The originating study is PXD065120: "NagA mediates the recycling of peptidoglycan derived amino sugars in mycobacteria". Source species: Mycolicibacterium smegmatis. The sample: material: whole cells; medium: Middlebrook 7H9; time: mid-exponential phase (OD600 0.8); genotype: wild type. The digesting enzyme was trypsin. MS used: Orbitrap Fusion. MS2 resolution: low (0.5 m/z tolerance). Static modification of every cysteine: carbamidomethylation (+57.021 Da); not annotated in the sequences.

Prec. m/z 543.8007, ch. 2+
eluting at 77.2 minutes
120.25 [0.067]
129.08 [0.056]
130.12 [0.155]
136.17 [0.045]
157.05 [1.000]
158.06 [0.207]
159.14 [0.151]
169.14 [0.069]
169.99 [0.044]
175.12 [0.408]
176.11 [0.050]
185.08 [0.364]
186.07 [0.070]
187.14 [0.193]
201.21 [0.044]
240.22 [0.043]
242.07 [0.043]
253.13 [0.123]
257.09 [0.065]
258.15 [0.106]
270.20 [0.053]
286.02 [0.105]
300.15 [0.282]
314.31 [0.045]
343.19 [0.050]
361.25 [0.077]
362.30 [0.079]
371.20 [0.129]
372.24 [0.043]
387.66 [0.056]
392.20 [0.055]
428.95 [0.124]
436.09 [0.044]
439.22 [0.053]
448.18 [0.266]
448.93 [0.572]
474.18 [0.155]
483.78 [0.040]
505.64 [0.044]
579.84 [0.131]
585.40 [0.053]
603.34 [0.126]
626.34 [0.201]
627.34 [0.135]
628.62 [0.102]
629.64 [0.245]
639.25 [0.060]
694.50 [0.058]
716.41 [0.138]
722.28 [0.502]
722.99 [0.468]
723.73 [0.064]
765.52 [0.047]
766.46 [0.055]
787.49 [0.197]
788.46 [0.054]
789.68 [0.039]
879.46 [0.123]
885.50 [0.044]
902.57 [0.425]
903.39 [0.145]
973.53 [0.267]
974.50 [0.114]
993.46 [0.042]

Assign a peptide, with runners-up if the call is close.
IADALEIWR, probability 99%

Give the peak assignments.
y1 (175.12); y2 (361.25); y3 (474.18); y4 (603.34); y5 (716.41); y6 (787.49); y7 (902.57); y8 (973.53); b2 (185.08); b3 (300.15); b4 (371.20); y7-NH3 (885.50); a2 (157.05); W immonium (159.14); b4 isotope (372.24); y6 isotope (788.46); y7 isotope (903.39); y8 isotope (974.50)

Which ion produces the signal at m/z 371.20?
Peak at m/z 371.20, assigned b4: the first 4 residues (IADA), charge 1+.